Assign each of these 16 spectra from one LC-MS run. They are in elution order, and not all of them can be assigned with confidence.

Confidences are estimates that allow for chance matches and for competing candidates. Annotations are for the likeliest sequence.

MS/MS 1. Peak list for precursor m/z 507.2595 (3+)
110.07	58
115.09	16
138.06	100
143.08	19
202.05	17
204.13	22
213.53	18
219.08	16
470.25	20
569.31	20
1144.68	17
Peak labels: 470.25 y4, 569.31 y5 +V, 143.08 b2 +AA, 115.09 a2, 110.07 imm H
Best candidate: AARDELGTHVSHAR [0.60]

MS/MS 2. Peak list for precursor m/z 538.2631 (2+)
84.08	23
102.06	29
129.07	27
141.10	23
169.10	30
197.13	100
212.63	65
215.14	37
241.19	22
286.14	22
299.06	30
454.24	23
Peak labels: no ion series assigned
Best candidate: no peptide assigned

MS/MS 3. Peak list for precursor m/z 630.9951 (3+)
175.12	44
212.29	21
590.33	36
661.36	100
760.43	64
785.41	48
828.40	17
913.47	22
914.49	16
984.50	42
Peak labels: 175.12 y1 +R, 661.36 y6, 760.43 y7 +V, 785.41 b7, 913.47 b8 +Q, 984.50 b9 +A
Best candidate: VLRSEEAQAM(ox)VASEAKR [0.90]
Precursor error: +0.3 ppm
Protein match: 30S ribosomal protein S6 (rpsF, A0ACD4B662)

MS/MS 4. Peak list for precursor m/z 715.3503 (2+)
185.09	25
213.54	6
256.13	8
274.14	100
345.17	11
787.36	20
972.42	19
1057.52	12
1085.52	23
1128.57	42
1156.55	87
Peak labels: 274.14 y3 +PSA, 345.17 y4 +A, 787.36 b7, 1085.52 b10 +QGL, 1156.55 b11 +A, 256.13 y3-H2O, 1057.52 a10, 185.09 internal PS
Best candidate: GTVREEDQGLAPSA [0.60]

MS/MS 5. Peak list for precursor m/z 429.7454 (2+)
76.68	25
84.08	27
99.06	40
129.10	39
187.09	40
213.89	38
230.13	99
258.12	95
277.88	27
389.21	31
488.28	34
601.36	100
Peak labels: 389.21 y4, 488.28 y5 +V, 601.36 y6 +L, 258.12 b2 +AW, 129.10 y1-H2O, 230.13 a2, 84.08 imm K-NH3
Best candidate: AWLVGGQK [0.90]
Precursor error: +0.4 ppm

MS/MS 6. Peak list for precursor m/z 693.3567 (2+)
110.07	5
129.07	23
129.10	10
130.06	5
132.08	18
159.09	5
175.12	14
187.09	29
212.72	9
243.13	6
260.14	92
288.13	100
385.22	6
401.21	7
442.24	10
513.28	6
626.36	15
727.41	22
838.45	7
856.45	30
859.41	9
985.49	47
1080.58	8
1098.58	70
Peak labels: 385.22 y3 +HTK, 442.24 y4 +G, 513.28 y5 +A, 626.36 y6 +L, 727.41 y7 +T, 856.45 y8 +E, 985.49 y9 +E, 1098.58 y10 +L, 288.13 b2 +TW, 401.21 b3 +L, 129.10 y1-H2O, 838.45 y8-H2O, 1080.58 y10-H2O, 260.14 a2, 129.07 internal AG, 243.13 internal LE, 110.07 imm H, 159.09 imm W
Best candidate: TWLEETLAGHTK [0.99]
Precursor error: +0.1 ppm

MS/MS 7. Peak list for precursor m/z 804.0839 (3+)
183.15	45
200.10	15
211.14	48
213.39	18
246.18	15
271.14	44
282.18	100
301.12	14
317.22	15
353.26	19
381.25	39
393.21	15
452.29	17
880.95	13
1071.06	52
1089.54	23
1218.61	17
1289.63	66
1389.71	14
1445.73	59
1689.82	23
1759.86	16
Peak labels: 246.18 y2 +VK, 317.22 y3 +A, 1089.54 y10, 1218.61 y11 +E, 1289.63 y12 +A, 1445.73 y14 +GV, 1759.86 y17 +AGW, 271.14 b3 +AAQ, 282.18 internal PLA, 452.29 internal PLAVA
Best candidate: AAQPLAVAGWGVAENSENKEAAVK [0.90]
Precursor error: +0.4 ppm

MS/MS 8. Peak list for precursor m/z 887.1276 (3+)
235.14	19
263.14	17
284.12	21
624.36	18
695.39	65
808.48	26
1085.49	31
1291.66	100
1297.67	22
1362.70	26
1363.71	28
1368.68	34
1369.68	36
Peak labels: 624.36 y5, 695.39 y6 +A, 808.48 y7 +I, 1291.66 y12, 1362.70 y13 +A, 263.14 b2 +VY, 1085.49 b11, 1297.67 b13 +IV, 1368.68 b14 +A, 235.14 a2, 284.12 internal PAD, 1369.68 b14 isotope
Best candidate: VYLGGADHGSQIVAPADAEIAAHIQR [0.90]
Precursor error: +3.6 ppm

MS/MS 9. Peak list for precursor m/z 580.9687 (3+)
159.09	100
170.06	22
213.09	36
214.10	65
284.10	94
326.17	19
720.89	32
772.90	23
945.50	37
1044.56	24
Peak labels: 945.50 y8, 1044.56 y9 +V, 720.89 y13++, 284.10 b2-NH3, 213.09 internal PD, 326.17 internal PDI, 159.09 imm W
Best candidate: WNPDIAVDLAERVDK [0.60]

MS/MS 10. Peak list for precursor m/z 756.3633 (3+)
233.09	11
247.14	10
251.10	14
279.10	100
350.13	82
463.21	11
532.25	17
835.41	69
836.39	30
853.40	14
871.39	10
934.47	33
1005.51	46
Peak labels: 532.25 y5, 835.41 y8 +GFV, 934.47 y9 +V, 1005.51 y10 +A, 853.40 y16++, 279.10 b2 +YD, 350.13 b3 +A, 463.21 b4 +L, 251.10 a2, 247.14 internal VF
Best candidate: YDALVFVDDSHAVGFVGENGR [0.90]
Precursor error: +1.2 ppm

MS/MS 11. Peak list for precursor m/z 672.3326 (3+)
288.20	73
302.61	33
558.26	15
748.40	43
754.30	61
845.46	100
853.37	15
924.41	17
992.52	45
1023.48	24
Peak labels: 288.20 y2 +IR, 748.40 y6, 845.46 y7 +P, 992.52 y8 +F, 754.30 b7, 853.37 b8 +V, 924.41 b9 +A, 1023.48 b10 +V, 558.26 internal PPFTD
Best candidate: HEDGSVEVAVFPPFTDIR [0.90]
Precursor error: -1.8 ppm
Protein match: Triosephosphate isomerase (tpiA, A0AAJ5VDT3)

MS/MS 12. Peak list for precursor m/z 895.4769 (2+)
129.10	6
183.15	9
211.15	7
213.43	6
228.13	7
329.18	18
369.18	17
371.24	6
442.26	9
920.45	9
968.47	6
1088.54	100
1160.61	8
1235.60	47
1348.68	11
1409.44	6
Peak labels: 920.45 y8, 1088.54 y10 +PA, 1235.60 y11 +F, 1348.68 y12 +L, 228.13 b2 +LN, 329.18 b3 +T, 442.26 b4 +L
Best candidate: LNTLLFPAPTAEFAER [0.90]
Precursor error: -1.0 ppm

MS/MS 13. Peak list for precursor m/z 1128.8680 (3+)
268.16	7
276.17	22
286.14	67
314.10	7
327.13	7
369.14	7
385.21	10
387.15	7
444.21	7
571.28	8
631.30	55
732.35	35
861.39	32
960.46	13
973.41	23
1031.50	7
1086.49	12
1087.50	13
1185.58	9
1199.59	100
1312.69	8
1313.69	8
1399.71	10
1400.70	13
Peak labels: 276.17 y2 +TR, 631.30 y5 +PEE, 732.35 y6 +T, 861.39 y7 +E, 960.46 y8 +V, 1031.50 y9 +A, 1199.59 y11 +AP, 1312.69 y12 +I, 1399.71 y13 +S, 286.14 b3 +DAV, 385.21 b4 +V, 571.28 b6 +DA, 973.41 b10, 1086.49 b11 +I, 1185.58 b12 +V, 268.16 internal PAV, 369.14 internal EEQ-H2O, 387.15 internal EEQ, 1087.50 b11 isotope, 1313.69 y12 isotope, 1400.70 y13 isotope
Best candidate: DAVVDASADEIVEEQVADESIAPAVETPEETR [0.90]
Precursor error: +2.4 ppm

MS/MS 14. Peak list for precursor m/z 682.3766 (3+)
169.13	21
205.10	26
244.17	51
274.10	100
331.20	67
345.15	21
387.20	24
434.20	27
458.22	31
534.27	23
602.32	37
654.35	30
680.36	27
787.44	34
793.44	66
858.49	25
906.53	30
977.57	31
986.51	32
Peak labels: no ion series assigned
Best candidate: no reliable match

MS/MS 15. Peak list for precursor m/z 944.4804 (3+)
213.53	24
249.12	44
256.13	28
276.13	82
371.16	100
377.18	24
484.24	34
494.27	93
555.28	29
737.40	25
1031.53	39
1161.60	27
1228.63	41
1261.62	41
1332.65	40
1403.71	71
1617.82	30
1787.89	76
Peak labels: 494.27 y4, 737.40 y6 +KD, 1031.53 y8 +FF, 1261.62 y10 +TE, 1332.65 y11 +A, 1403.71 y12 +A, 1617.82 y14 +DV, 1787.89 y16 +GL, 276.13 b3 +AGF, 377.18 b4 +T, 249.12 internal FT, 256.13 internal TPG, 371.16 internal PGTD, 484.24 internal PGTDI, 555.28 internal PGTDIA
Best candidate: AGFTPGTDIALGLDVAATEFFKDGVYR [0.90]
Precursor error: +0.6 ppm
Protein match: Phosphopyruvate hydratase (eno, A0ACD4B373)

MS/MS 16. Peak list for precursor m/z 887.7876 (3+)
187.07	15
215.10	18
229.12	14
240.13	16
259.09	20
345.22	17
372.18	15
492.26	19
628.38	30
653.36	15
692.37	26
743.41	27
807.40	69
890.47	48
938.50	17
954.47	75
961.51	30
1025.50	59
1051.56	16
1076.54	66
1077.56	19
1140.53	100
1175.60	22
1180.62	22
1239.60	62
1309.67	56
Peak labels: 345.22 y3 +VAR, 492.26 y4 +M(ox), 692.37 y6 +SI, 807.40 y7 +D, 954.47 y8 +F, 1025.50 y9 +A, 1140.53 y10 +D, 1239.60 y11 +V, 229.12 b2 +VE, 653.36 b6, 938.50 b9 +VDA, 1051.56 b10 +L, 1180.62 b11 +E, 1309.67 b12 +E, 628.38 y6-CH4SO, 743.41 y7-CH4SO, 890.47 y8-CH4SO, 1175.60 y11-CH4SO, 1076.54 b20-H2O++, 187.07 internal DA, 215.10 internal VD, 259.09 internal EE, 372.18 internal LEE
Best candidate: VEKPQAVDALEEIVDAFDSIM(ox)VAR [0.99]
Precursor error: +1.6 ppm

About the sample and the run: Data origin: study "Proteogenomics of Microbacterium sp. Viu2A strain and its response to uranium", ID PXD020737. Origin (species): Microbacterium sp. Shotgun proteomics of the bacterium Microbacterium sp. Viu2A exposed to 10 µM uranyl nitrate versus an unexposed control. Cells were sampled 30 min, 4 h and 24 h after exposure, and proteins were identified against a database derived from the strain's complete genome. Conditions of this sample: strain: Viu2A. Proteins were cut into peptides with trypsin. The data come from Q Exactive HF.